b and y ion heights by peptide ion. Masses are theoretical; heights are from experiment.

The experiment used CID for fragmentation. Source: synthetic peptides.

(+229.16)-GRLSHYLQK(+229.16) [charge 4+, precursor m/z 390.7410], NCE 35
222.150	1	b2^2+
252.671	7	y2^2+
260.827	2	b5^3+
306.518	9	y5^3+
309.213	6	y3^2+
315.182	17	b6^3+
322.208	3	b4^2+
352.877	30	b7^3+
373.224	7	y7^3+
376.276	86	y1
390.738	2	b5^2+
395.563	6	b8^3+
459.274	3	y5^2+
472.269	100	b6^2+
504.334	59	y2
528.811	40	b7^2+
592.841	1	b8^2+
617.418	2	y3
643.409	1	b4

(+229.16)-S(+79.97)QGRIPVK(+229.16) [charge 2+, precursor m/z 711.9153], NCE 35
369.678	1	b4^2+
376.276	38	y1
397.169	13	b1
426.221	2	b5^2+
449.805	3	y6^2+
474.747	4	b6^2+
475.344	5	y2
513.835	30	y7^2+
524.281	10	b7^2+
525.227	3	b2
572.397	100	y3
582.249	6	b3
685.481	53	y4
738.350	19	b4
841.582	6	y5
851.434	55	b5
898.604	14	y6
948.487	2	b6
1026.662	26	y7
1047.555	15	b7

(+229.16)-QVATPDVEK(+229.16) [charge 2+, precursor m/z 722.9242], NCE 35
358.229	45	b1
376.276	35	y1
457.297	38	b2
459.261	2	y6^2+
505.318	18	y2
528.334	41	b3
544.313	1	y8^2+
604.387	92	y3
629.382	74	b4
816.466	100	y5
841.462	69	b6
917.514	34	y6
940.530	8	b7
988.551	51	y7
1069.573	21	b8
1087.620	42	y8

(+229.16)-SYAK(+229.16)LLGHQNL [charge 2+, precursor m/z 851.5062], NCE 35
317.202	2	b1
374.203	2	y3
480.266	3	b2
511.262	9	y4
551.303	8	b3
568.284	18	y5
576.359	3	y8^2+
596.379	7	b7^2+
664.908	42	b8^2+
681.368	6	y6
693.409	2	y10^2+
728.937	51	b9^2+
785.959	100	b10^2+
794.452	27	y7
908.561	12	b4
1021.645	17	b5
1134.729	33	b6
1151.710	6	y8
1191.750	14	b7
1222.747	3	y9
1328.809	6	b8
1385.810	3	y10

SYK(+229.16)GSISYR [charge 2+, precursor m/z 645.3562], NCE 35
251.103	4	b2
269.653	2	y4^2+
313.169	3	y5^2+
333.195	2	b4^2+
338.182	8	y2
376.711	1	b5^2+
425.214	12	y3
433.253	8	b6^2+
476.769	5	b7^2+
520.309	29	y7^2+
538.298	11	y4
558.300	13	b8^2+
601.840	100	y8^2+
608.361	38	b3
625.330	16	y5
665.382	14	b4
682.352	29	y6
752.414	29	b5
865.498	58	b6
952.530	33	b7
1039.610	5	y7
1115.593	54	b8

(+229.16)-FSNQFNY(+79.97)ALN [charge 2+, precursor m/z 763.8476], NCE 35
246.145	11	y2
317.182	11	y3
560.212	6	y4
578.314	6	b3
674.255	33	y5
706.372	39	b4
821.323	6	y6
853.441	22	b5
949.382	56	y7
967.484	17	b6
1150.456	6	y9
1210.513	28	b7
1281.550	100	b8
1394.634	11	b9

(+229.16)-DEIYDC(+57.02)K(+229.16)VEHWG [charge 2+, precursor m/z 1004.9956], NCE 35
345.197	7	b1
399.178	5	y3
474.240	14	b2
528.220	2	y4
587.324	10	b3
627.289	1	y5
630.306	2	y8^2+
691.855	8	b7^2+
741.389	9	b8^2+
750.387	10	b4
768.379	1	y10^2+
805.910	51	b9^2+
832.901	6	y11^2+
865.414	71	b5
874.440	100	b10^2+
967.480	33	b11^2+
984.546	3	y6
1025.445	2	b6
1144.577	49	y7
1259.604	9	y8
1382.703	5	b7
1422.667	13	y9
1481.771	7	b8
1535.751	6	y10
1610.814	15	b9
1664.794	7	y11

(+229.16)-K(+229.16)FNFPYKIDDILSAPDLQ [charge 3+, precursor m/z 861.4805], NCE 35
260.160	1	y2
472.240	19	y4
498.308	1	b4^2+
543.277	4	y5
628.366	5	b6^2+
630.309	4	y6
692.413	3	b7^2+
734.497	1	b2
743.393	3	y7
745.891	1	y13^2+
748.955	4	b8^2+
794.417	3	y14^2+
806.469	10	b9^2+
920.524	12	b11^2+
971.504	1	y9
977.066	31	b12^2+
998.507	1	y17^2+
1020.582	16	b13^2+
1056.101	100	b14^2+
1086.531	1	y10
1104.627	1	b15^2+
1162.141	6	b16^2+
1218.683	11	b17^2+